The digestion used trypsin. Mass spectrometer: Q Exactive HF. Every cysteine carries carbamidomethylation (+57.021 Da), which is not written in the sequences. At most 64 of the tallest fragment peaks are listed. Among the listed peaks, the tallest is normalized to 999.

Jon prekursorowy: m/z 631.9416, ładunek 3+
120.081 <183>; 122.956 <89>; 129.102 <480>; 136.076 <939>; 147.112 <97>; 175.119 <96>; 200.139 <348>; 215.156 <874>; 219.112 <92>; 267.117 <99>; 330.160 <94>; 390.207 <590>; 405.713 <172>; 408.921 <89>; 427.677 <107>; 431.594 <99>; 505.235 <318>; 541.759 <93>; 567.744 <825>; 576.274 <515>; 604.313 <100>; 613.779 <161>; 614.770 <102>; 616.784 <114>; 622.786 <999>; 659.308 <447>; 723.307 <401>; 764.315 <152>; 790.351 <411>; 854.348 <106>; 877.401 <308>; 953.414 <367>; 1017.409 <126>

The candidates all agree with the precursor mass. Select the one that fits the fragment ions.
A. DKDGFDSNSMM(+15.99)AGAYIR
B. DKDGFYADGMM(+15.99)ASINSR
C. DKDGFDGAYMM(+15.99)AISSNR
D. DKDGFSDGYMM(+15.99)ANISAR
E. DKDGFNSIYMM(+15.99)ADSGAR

DKDGFNSIYMM(+15.99)ADSGAR, option E. A count of matched b and y ions gives 1 for A, 1 for B, 1 for C, 1 for D and 10 for E.

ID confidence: 98%
Peak annotations:
120.081 → Imm-F
136.076 → Imm-Y
175.119 → y1
390.207 → y4
427.677 → y8^2
505.235 → y5
576.274 → y6
659.308 → y7-64
723.307 → y7
764.315 → b7
790.351 → y8-64
854.348 → y8
877.401 → b8
953.414 → y9-64
1017.409 → y9